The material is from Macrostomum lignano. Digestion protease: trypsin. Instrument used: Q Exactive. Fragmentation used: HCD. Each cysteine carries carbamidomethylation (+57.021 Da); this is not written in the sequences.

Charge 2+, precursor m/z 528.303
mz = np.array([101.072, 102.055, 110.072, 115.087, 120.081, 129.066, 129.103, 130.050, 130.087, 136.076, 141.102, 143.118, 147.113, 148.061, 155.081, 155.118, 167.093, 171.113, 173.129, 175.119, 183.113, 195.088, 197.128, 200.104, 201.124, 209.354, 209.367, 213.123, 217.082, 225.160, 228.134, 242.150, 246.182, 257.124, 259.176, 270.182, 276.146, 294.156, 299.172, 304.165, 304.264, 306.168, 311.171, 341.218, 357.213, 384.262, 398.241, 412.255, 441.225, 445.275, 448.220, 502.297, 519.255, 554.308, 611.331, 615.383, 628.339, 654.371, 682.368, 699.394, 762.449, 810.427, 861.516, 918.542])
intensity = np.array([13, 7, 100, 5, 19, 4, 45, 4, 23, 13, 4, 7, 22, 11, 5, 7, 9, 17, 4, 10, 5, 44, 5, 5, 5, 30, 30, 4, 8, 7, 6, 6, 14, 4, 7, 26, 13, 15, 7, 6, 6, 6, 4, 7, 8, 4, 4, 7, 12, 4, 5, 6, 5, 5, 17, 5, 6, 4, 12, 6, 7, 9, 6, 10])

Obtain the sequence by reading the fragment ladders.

The neutral mass of the precursor (m/z 528.303, 2+) is 1054.591 Da.

Reading the y ions from the C-terminus, with water plus a proton (19.018) as the start:
y1 147.113: +128.095 = K
y2 246.182: +99.069 = V
y4 445.275: +199.093 = possibly A + Q
y5 502.297: +57.022 = G
y6 615.383: +113.086 = L/I
y7 762.449: +147.066 = F
y8 861.516: +99.067 = V
y9 918.542: +57.026 = G
The last y ion falls 137.06 short of MH+, which corresponds to H

b ladder from the N-terminus, baseline proton = 1.007:
b2 195.088: +194.081 = possibly G + H
b3 294.156: +99.068 = V
b4 441.225: +147.069 = F
b5 554.308: +113.083 = L/I
b6 611.331: +57.023 = G
b7 682.368: +71.037 = A
b8 810.427: +128.059 = Q
(MH+ - H2O) less the final b ion: 227.16 = possibly K + V

Matched peptide: HGVFLGAQVK. Calculated mass: 1054.592 Da. Telling L from I takes more than these masses.

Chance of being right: 0.99
Peaks accounted for:
147.113  y1
246.182  y2
445.275  y4
502.297  y5
615.383  y6
762.449  y7
861.516  y8
918.542  y9
195.088  b2
294.156  b3
441.225  b4
554.308  b5
611.331  b6
306.168  b6(2+)
682.368  b7
810.427  b8
129.103  y1-18
130.087  y1-17
357.213  y3-17
276.146  b3-18
167.093  a2
654.371  a7
129.066  internal-GA
143.118  internal-LG-28
171.113  internal-LG
200.104  internal-AQ
228.134  internal-QV
242.150  internal-LGA
257.124  internal-GAQ
299.172  internal-AQV
304.165  internal-GVF
101.072  Q immonium
110.072  H immonium
120.081  F immonium